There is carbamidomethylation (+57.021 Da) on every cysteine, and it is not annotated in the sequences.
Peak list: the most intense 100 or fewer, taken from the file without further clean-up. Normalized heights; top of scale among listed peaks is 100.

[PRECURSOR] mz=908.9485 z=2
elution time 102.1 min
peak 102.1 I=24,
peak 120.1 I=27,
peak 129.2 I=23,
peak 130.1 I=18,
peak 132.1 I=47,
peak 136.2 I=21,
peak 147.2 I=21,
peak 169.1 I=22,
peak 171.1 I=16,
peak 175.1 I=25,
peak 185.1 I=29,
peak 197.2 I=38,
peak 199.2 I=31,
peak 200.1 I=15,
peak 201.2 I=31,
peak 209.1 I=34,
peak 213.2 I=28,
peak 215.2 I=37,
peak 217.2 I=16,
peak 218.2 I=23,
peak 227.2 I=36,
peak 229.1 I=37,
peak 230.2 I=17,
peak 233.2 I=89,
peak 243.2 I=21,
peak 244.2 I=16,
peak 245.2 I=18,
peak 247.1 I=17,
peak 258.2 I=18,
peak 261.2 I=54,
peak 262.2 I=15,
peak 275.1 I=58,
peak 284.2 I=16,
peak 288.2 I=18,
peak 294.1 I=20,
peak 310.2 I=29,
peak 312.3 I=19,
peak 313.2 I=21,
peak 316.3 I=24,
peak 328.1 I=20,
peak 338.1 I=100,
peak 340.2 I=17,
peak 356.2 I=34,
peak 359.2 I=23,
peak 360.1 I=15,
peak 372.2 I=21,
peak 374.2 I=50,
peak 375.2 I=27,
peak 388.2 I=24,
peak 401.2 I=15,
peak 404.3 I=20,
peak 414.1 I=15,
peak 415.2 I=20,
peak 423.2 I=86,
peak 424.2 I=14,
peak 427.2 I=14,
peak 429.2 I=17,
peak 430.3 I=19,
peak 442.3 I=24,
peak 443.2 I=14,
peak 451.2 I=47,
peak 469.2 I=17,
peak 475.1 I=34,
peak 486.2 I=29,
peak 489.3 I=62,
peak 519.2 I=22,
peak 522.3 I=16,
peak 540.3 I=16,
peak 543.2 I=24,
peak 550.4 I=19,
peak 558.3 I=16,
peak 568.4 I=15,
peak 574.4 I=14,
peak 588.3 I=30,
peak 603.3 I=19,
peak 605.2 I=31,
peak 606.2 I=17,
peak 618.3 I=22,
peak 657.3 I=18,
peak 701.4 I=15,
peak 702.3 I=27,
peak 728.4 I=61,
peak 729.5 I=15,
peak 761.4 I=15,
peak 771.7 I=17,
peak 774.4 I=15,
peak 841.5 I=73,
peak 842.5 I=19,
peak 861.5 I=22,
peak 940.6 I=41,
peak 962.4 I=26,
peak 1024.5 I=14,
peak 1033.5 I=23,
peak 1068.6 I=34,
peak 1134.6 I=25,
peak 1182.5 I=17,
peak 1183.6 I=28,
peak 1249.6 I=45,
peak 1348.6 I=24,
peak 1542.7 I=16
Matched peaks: y1 +R = 175.1 | y2 +L = 288.2 | y3 +A = 359.2 | y4 +A = 430.3 | y5 +I = 543.2 | y6 +N = 657.3 | y7 +A = 728.4 | y8 +I = 841.5 | y9 +V = 940.6 | y10 +Q = 1068.6 | y11 +D = 1183.6 | y14 +PMM = 1542.7 | b2 +NC = 275.1 | b3 +P = 372.2 | b4-NH3 = 486.2 | a2 = 247.1 | a4 = 475.1 | y7 13C = 729.5 | y8 13C = 842.5
Putative peptide: NCPMMDQVIANIAALR, confident
Formula: C75H129N23O23S3
Mass error: +1.7 ppm
Intensity explained: 21%
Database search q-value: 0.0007
Residues the ladder does not order: N1-C2

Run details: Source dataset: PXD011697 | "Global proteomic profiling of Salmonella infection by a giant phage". Organism(s): Salmonella phage SPN3US. Experimental condition: material: cells; medium: M9CA medium with glucose. The digesting enzyme was trypsin. The instrument used was Orbitrap Fusion Lumos. Fragments were measured at unit resolution, so match them within 0.5 m/z.